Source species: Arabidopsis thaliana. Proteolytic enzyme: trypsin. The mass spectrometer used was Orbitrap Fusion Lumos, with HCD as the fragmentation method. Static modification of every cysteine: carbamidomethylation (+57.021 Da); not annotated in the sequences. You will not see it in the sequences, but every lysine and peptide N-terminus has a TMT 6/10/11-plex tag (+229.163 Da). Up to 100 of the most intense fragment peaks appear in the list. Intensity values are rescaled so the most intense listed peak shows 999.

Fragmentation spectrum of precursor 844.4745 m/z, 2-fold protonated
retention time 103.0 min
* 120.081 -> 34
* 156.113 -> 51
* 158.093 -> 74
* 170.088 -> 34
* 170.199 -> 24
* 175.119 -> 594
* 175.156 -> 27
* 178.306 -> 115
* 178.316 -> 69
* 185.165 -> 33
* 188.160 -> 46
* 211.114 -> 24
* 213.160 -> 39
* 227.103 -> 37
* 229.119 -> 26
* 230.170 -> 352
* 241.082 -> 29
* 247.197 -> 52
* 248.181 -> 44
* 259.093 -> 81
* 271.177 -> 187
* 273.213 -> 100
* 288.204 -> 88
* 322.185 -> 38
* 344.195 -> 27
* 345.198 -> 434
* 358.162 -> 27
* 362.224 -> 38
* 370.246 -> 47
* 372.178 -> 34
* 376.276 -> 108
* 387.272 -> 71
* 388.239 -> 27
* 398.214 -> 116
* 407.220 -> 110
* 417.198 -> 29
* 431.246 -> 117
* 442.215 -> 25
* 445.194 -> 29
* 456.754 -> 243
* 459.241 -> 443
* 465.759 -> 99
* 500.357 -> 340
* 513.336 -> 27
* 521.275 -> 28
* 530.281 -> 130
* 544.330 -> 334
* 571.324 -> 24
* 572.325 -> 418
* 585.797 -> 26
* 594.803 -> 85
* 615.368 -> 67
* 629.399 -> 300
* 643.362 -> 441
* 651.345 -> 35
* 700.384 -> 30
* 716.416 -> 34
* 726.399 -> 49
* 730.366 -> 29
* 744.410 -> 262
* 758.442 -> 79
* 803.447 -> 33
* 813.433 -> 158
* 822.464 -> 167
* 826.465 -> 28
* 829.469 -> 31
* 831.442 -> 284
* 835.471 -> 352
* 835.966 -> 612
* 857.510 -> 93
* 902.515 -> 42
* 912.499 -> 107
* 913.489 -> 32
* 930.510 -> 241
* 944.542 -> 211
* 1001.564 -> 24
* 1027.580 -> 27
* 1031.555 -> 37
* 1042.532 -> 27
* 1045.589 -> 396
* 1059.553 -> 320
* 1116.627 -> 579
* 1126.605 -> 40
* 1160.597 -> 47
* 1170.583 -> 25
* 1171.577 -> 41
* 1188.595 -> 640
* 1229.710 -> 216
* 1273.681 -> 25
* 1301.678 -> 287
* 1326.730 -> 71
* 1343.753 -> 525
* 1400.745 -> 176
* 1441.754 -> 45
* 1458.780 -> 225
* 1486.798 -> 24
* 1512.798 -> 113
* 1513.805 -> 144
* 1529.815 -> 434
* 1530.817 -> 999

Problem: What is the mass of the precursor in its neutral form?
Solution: That works out to 1686.934 Da: (m/z − 1.00728) × 2.

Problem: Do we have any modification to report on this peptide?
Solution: No, none to report.

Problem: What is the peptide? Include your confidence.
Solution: DNLATSVEELVLR
Conf.: 0.99
Lower-ranked matches: none

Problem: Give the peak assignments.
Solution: 158.093 -> y1-NH3+; 175.119 -> y1+; 185.165 -> int(LV-CO); 213.160 -> int(LV); 229.119 -> int(VE); 230.170 -> whole tag; 241.082 -> int(EE-H2O); 259.093 -> int(EE); 271.177 -> y2-NH3+; 288.204 -> y2+; 345.198 -> b1+; 358.162 -> int(VEE); 370.246 -> y3-NH3+; 372.178 -> int(EEL); 387.272 -> y3+; 417.198 -> int(TSVE); 431.246 -> a2+; 442.215 -> b2-NH3+; 445.194 -> int(SVEE); 459.241 -> b2+; 500.357 -> y4+; 544.330 -> a3+; 572.325 -> b3+; 615.368 -> a4+; 629.399 -> y5+; 643.362 -> b4+; 716.416 -> a5+; 726.399 -> b5-H2O+; 744.410 -> b5+; 758.442 -> y6+; 803.447 -> a6+; 813.433 -> b6-H2O+; 831.442 -> b6+; 835.471 -> parent-H2O++; 835.966 -> parent-NH3++; 857.510 -> y7+; 902.515 -> a7+; 912.499 -> b7-H2O+; 913.489 -> b7-NH3+; 930.510 -> b7+; 944.542 -> y8+; 1027.580 -> y9-H2O+; 1031.555 -> a8+; 1042.532 -> b8-NH3+; 1045.589 -> y9+; 1059.553 -> b8+; 1116.627 -> y10+; 1160.597 -> a9+; 1170.583 -> b9-H2O+; 1171.577 -> b9-NH3+; 1188.595 -> b9+; 1229.710 -> y11+; 1273.681 -> a10+; 1301.678 -> b10+; 1326.730 -> y12-NH3+; 1343.753 -> y12+; 1400.745 -> b11+

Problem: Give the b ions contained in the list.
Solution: b1, b2, b3, b4, b5, b6, b7, b8, b9, b10 and b11.